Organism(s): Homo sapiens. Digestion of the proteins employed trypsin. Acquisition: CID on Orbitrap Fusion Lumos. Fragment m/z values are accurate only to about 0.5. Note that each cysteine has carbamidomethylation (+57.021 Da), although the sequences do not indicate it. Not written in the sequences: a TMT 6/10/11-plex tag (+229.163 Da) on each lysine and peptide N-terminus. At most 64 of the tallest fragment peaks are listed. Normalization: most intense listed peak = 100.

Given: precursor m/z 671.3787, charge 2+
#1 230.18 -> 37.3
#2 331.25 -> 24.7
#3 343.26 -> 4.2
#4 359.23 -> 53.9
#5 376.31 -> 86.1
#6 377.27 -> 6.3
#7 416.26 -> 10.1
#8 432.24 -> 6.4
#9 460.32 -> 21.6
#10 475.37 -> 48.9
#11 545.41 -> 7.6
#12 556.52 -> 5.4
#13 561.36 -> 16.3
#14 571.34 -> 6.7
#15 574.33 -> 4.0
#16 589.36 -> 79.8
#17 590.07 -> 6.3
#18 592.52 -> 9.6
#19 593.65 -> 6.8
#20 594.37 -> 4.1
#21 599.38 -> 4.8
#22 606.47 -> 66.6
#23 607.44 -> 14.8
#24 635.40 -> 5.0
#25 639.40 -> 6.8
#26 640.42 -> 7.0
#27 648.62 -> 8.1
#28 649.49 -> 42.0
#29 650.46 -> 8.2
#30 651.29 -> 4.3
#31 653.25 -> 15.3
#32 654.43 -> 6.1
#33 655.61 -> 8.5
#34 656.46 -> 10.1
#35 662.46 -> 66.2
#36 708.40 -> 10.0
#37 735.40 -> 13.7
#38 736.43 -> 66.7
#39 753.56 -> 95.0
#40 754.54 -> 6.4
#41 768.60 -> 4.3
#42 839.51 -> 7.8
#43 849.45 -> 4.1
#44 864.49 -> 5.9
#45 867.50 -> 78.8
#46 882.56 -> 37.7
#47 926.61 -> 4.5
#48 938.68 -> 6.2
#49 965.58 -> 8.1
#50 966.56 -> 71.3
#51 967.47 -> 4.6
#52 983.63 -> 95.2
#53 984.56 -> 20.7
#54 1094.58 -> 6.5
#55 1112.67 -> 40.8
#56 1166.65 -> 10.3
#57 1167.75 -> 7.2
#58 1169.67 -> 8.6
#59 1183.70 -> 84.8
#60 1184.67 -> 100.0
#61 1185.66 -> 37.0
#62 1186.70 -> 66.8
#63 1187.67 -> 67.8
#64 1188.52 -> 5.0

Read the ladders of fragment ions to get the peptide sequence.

Precursor m/z = 671.3787, charge = 2+, neutral mass = 1340.743 Da.

The y series goes from the C-terminus, and its starting value is water plus a proton (19.018):
y1 376.31: +357.29 = K(+229.16)
y2 475.37: +99.06 = V
y3 606.47: +131.10 = M
y4 753.56: +147.09 = F
y5 882.56: +129.00 = E
y6 983.63: +101.07 = T
Step from the last y ion to MH+: 358.12 = E with the terminal +229.16

b series, read from the N-terminus, beginning at a proton (1.007):
b1 359.23: +358.22 = E with the terminal +229.16
b2 460.32: +101.09 = T
b3 589.36: +129.04 = E
b4 736.43: +147.07 = F
b5 867.50: +131.07 = M
b6 966.56: +99.06 = V
What remains between the final b ion and the whole peptide (MH+, less water)? 357.18 = K(+229.16)

The match is the peptide ETEFMVK. Its calculated mass is 1340.742 Da.

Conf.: very strong, 99%
Fragment ions:
331.25	a1
359.23	b1
376.31	y1
432.24	a2
460.32	b2
475.37	y2
561.36	a3
571.34	b3-H2O
589.36	b3
606.47	y3
607.44	y3 13C
662.46	precursor-H2O²⁺
708.40	a4
736.43	b4
753.56	y4
754.54	y4 13C
839.51	a5
849.45	b5-H2O
864.49	y5-H2O
867.50	b5
882.56	y5
965.58	y6-H2O
966.56	b6
967.47	b6 13C
983.63	y6
984.56	y6 13C